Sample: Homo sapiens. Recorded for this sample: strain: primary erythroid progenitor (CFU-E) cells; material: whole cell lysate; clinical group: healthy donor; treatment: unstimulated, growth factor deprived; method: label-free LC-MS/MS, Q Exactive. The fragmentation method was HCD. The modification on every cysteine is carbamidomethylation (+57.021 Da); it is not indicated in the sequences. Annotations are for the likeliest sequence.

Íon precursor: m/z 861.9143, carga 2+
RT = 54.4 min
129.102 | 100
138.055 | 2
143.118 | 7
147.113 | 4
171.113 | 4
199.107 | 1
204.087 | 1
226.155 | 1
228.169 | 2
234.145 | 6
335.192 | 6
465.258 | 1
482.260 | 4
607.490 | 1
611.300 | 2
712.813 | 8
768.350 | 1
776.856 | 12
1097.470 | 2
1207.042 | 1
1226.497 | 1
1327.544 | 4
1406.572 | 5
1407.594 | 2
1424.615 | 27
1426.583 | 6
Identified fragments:
ion	m/z
y1 +K	147.11
y2 +S	234.15
y3 +T	335.19
y4 +F	482.26
y5 +E	611.30
y9	1097.47
y10 +E	1226.50
y11 +T	1327.54
y12 +P	1424.62
y12 2+	712.81
y13 2+ +K	776.86
b2 +AV	171.11
y1-H2O	129.10
y12-NH3	1407.59
y13-NH3 2+	768.35
a2	143.12
int(PT)	199.11
int(KP)	226.16
int(VK)	228.17
Sequences that fit:
#1 AVKPTENNEEEFTSK [secure]
Calculated monoisotopic mass: 1721.8108 Da; Bonds covered: 10 of 14; Protein: Eukaryotic translation initiation factor 5B (EIF5B, O60841); Location: 80-94; Precursor neutral mass: 1721.814 Da; Order not shown by the fragments: A1-V2, N7-E10